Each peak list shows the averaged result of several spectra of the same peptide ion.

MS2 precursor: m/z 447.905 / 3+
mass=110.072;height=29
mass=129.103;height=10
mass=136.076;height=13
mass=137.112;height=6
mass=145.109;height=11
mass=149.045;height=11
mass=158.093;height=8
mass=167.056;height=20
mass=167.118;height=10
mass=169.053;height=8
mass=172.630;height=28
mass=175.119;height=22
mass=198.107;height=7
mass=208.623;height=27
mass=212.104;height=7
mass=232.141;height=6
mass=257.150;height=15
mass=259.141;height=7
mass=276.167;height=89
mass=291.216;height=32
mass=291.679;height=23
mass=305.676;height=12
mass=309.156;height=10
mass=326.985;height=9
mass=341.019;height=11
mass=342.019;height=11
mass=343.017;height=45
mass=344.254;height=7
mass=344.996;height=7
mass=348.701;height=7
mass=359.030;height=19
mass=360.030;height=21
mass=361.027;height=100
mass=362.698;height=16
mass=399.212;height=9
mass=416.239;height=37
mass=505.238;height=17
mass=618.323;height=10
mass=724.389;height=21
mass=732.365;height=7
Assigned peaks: {"145.109": "whole tag", "158.093": "y1-NH3", "175.119": "y1", "208.623": "b2^2+", "257.150": "b3^2+", "259.141": "y2-NH3", "276.167": "y2", "305.676": "b4^2+", "309.156": "int(PPN)", "362.698": "b5^2+", "399.212": "b2-NH3", "416.239": "b2", "505.238": "y4", "618.323": "y5", "724.389": "b5", "732.365": "y6"}
What it could be:
1) (+144.10)-RDPPNINDTR (prob. 99%)
Explained intensity: 42%; Stretches of unproven order: R1-D2, N7-D8

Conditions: Organism: Plasmodium falciparum. Dissociation method: HCD.